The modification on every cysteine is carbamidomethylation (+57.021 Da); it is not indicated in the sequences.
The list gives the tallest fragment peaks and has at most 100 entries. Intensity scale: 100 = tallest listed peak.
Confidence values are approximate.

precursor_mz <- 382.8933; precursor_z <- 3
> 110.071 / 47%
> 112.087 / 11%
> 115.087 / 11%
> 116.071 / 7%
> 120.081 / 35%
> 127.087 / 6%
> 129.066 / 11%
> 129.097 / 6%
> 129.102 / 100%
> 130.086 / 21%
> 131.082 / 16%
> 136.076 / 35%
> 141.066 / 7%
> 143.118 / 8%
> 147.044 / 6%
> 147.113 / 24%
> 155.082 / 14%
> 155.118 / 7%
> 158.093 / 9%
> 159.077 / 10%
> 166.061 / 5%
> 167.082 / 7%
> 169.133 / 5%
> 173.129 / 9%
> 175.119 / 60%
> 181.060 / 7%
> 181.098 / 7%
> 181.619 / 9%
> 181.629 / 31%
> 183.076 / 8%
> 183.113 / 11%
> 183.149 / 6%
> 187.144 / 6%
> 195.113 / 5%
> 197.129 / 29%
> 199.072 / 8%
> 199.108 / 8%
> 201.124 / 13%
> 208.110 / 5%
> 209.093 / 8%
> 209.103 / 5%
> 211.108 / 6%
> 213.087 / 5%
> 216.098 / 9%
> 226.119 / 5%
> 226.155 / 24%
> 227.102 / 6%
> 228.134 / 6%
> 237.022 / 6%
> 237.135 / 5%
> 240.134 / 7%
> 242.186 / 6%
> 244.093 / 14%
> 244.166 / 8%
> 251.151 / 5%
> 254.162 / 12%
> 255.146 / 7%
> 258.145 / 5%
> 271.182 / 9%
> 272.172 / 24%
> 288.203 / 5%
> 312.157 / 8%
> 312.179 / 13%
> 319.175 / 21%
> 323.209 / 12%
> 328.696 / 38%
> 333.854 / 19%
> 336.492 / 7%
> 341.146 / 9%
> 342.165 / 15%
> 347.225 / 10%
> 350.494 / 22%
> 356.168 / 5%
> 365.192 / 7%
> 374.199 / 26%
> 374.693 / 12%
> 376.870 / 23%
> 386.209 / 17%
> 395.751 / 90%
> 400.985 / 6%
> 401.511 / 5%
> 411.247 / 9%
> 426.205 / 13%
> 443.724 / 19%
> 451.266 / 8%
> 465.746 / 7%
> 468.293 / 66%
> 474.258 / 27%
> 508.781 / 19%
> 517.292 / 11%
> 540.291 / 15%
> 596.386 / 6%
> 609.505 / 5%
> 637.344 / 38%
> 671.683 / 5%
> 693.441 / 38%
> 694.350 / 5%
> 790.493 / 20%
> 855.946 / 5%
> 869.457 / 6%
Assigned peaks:
y1 +R 175.119
y2 +P 272.172
y4 +PV 468.293
y5 +K 596.386
y6 +P 693.441
y6++ 347.225
y7 +P 790.493
y7++ 395.751
y9++ +NE 517.292
b2 +IN 228.134
y1-NH3 158.093
y2-H2O 254.162
y2-NH3 255.146
y4-NH3 451.266
y9-NH3++ 508.781
b2-NH3 211.108
internal-PPK 323.209
internal-NEP 341.146
immonium R-NH3 112.087
Proposed sequence: INEPPKPVPR - high, 99%
Molecular formula: C52H87N15O14
Explained intensity: 28%
Backbone bonds with an ion: 8 of 9
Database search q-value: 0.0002

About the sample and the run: Taxon: Cricetulus griseus. Conditions of this sample: strain: CHO-K1GS (non-antibody producing); material: cell pellet; medium: CD FortiCHO with 4 mM L-glutamine; treatment: cycloheximide before harvest; dose: 100 µg/ml for 5 min; time: 96 h (exponential phase). The proteins were cleaved with trypsin. Fragmentation: HCD; instrument: Orbitrap Eclipse.